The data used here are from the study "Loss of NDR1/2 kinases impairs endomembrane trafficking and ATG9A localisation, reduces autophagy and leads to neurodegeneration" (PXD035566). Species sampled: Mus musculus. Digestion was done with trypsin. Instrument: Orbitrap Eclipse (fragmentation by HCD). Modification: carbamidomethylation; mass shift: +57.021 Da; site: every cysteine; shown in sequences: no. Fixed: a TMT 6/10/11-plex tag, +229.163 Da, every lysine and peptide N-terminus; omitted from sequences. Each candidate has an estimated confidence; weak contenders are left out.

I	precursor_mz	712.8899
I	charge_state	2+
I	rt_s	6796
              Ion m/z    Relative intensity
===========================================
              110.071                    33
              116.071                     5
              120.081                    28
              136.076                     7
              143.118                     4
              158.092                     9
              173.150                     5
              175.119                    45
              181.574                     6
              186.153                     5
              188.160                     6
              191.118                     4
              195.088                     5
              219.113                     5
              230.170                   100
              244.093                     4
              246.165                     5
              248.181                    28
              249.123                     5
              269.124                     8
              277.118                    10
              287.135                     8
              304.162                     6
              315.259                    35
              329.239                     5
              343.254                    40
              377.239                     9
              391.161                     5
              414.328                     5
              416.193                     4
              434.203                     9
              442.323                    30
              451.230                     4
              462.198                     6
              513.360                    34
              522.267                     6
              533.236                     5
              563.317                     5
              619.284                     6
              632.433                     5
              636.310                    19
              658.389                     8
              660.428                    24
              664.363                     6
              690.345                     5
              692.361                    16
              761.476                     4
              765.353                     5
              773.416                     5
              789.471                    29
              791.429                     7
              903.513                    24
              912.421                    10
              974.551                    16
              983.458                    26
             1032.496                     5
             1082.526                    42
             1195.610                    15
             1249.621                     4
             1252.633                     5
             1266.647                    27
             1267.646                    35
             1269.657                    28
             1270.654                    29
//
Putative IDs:
- IVAFENAFER	99%
Mods: only the fixed ones; Calculated monoisotopic mass: 1423.7663 Da; Precursor mass error: -0.7 ppm; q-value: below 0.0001; Protein: General vesicular transport factor p115 (Uso1, Q9Z1Z0); Protein's organism: Mus musculus; Neutral mass: 1423.765 Da
Fragment ions: imm(F) (120.08); y1-NH3 (158.09); y1 (175.12); int. AF-CO (191.12); int. AF (219.11); tag ion (230.17); int. EN (244.09); int. FE-CO (249.12); int. FE (277.12); y2-NH3 (287.14); y2 (304.16); a1 (315.26); b1 (343.25); int. FEN (391.16); a2 (414.33); y3-NH3 (434.20); b2 (442.32); y3 (451.23); int. AFEN (462.20); b3 (513.36); y4 (522.27); y5-NH3 (619.28); a4 (632.43); y5 (636.31); b4 (660.43); a5 (761.48); y6 (765.35); b5 (789.47); b6 (903.51); y7 (912.42); b7 (974.55); y8 (983.46); y9 (1082.53)